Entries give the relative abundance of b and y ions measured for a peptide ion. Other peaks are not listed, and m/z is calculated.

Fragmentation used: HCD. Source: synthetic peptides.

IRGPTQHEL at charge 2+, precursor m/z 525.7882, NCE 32
(132.10 28) <y1>
(261.14 20) <y2>
(270.19 57) <b2>
(327.19 24) <b6²⁺>
(395.72 562) <b7²⁺>
(398.20 144) <y3>
(460.24 703) <b8²⁺>
(469.25 290) <y8²⁺>
(525.31 101) <b5>
(653.37 1000) <b6>
(724.36 13) <y6>
(781.38 52) <y7>
(790.43 238) <b7>
(919.47 19) <b8>
(937.48 26) <y8>

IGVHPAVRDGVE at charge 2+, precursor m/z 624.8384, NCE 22
(148.06 90) <y1>
(171.11 14) <b2>
(270.18 22) <b3>
(407.24 769) <b4>
(421.72 34) <y8²⁺>
(473.27 80) <b9²⁺>
(490.25 604) <y9²⁺>
(501.78 24) <b10²⁺>
(504.29 27) <b5>
(539.79 83) <y10²⁺>
(551.31 284) <b11²⁺>
(568.30 134) <y11²⁺>
(575.28 41) <y5>
(674.40 32) <b7>
(745.38 38) <y7>
(842.44 1000) <y8>
(979.50 50) <y9>
(1002.55 13) <b10>

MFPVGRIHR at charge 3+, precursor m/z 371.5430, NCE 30
(175.12 321) <y1>
(279.12 16) <b2>
(319.70 91) <y5²⁺>
(369.23 194) <y6²⁺>
(417.76 1000) <y7²⁺>
(425.26 29) <y3>
(491.29 181) <y8²⁺>

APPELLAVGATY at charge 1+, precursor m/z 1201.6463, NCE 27
(169.10 28) <b2>
(266.15 6) <b3>
(283.13 13) <y2>
(395.19 71) <b4>
(508.28 184) <b5>
(510.26 20) <y5>
(581.29 19) <y6>
(621.36 610) <b6>
(692.40 711) <b7>
(694.38 33) <y7>
(791.47 1000) <b8>
(807.46 13) <y8>
(848.49 269) <b9>
(919.52 326) <b10>
(1020.57 135) <b11>
(1033.56 40) <y10>
(1130.61 77) <y11>